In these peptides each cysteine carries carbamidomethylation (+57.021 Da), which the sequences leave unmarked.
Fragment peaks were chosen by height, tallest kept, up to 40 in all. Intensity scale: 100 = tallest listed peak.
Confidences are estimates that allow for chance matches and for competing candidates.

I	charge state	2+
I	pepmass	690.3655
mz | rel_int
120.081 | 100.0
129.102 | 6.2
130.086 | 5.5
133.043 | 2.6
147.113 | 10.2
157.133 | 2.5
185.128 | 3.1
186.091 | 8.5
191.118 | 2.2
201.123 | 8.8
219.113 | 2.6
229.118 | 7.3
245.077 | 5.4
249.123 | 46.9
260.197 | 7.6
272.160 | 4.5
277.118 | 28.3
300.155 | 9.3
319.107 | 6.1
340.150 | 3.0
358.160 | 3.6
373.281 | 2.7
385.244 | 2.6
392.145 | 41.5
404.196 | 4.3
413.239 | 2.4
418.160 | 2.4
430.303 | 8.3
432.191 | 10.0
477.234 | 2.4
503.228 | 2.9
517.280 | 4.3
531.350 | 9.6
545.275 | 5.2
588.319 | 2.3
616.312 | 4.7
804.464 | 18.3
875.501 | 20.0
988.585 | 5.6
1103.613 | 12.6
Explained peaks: 120.08 = Imm-F, 129.10 = y1-H2O, 130.09 = y1-NH3, 133.04 = Imm-C(cam), 147.11 = y1, 157.13 = internal LA-CO, 185.13 = internal LA, 201.12 = internal DL-CO, 229.12 = internal DL, 245.08 = internal ED, 249.12 = a2, 260.20 = y2, 272.16 = internal TGL, 277.12 = b2, 300.16 = internal DLA, 319.11 = internal CTG, 340.15 = internal EDL-H2O, 358.16 = internal EDL, 373.28 = y3, 385.24 = internal TGLI, 392.15 = b3, 413.24 = internal DLAL, 430.30 = y4, 432.19 = internal LCTG, 531.35 = y5, 804.46 = y7, 875.50 = y8, 988.59 = y9, 1103.61 = y10
ID: FEDLALCTGLIK (near certain, 99%)
PTMs: only the fixed ones | Precursor error: -0.1 ppm | Bond coverage: 9 of 11 | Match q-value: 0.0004 | Precursor neutral mass: 1378.716 Da | Order not shown by the fragments: F1-E2, L6-C7

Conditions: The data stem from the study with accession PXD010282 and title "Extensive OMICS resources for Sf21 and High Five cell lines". Species in the dataset: Spodoptera frugiperda and Trichoplusia ni. Experimental condition: strain: Sf21; material: cells; extract: tryptic peptides, high pH reversed-phase prefractionated; method: MaxQuant Andromeda peak list, HCD FTMS. The proteins underwent trypsin digestion. Fragment peaks have been charge-reduced to 1+ wherever their charge could be determined.